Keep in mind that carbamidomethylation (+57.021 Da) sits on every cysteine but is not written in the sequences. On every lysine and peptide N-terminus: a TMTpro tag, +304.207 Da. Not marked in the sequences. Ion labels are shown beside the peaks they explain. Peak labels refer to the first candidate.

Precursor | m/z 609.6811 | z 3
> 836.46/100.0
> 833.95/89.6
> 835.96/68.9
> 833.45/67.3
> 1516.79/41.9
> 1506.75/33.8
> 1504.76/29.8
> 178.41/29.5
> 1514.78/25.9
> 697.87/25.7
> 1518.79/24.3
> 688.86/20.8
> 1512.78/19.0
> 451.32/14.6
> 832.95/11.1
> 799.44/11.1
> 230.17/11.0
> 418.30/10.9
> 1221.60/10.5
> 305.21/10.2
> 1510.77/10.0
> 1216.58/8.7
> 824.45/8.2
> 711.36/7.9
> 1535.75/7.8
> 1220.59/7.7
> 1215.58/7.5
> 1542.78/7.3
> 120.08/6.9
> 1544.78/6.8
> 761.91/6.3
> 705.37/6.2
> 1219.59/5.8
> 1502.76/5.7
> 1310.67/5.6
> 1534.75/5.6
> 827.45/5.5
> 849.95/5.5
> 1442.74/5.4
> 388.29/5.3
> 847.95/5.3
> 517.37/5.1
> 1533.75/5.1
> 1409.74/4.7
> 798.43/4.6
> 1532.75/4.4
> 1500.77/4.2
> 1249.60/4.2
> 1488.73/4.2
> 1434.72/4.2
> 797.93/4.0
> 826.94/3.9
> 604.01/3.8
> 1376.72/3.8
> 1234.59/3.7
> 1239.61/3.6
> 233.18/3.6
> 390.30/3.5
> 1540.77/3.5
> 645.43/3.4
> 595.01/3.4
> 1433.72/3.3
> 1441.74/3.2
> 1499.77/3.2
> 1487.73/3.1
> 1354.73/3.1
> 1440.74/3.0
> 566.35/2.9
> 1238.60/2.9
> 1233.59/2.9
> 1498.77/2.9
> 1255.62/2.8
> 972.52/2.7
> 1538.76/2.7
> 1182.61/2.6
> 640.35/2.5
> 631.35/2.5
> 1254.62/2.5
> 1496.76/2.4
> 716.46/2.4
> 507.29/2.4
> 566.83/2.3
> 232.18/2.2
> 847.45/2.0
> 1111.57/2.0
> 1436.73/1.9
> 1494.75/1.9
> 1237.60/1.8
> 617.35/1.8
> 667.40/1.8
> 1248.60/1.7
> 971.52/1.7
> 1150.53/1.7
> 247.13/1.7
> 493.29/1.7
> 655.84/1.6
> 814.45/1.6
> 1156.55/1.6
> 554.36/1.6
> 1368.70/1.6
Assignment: no confident match
Neutral mass: 1826.021 Da

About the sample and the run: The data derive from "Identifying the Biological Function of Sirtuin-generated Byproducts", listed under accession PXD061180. The sample was prepared from Homo sapiens. Sample details: strain: HCT116; material: cell lysate; extract: soluble fraction after 48-58 °C heat gradient; multiplexed treatments: water control, O-acetyl-ADP-ribose, ADP-ribose, nicotinamide, NAD, AMP (1 mM each). Protease used: trypsin. Spectra were acquired by HCD fragmentation; the instrument was Orbitrap Fusion Lumos.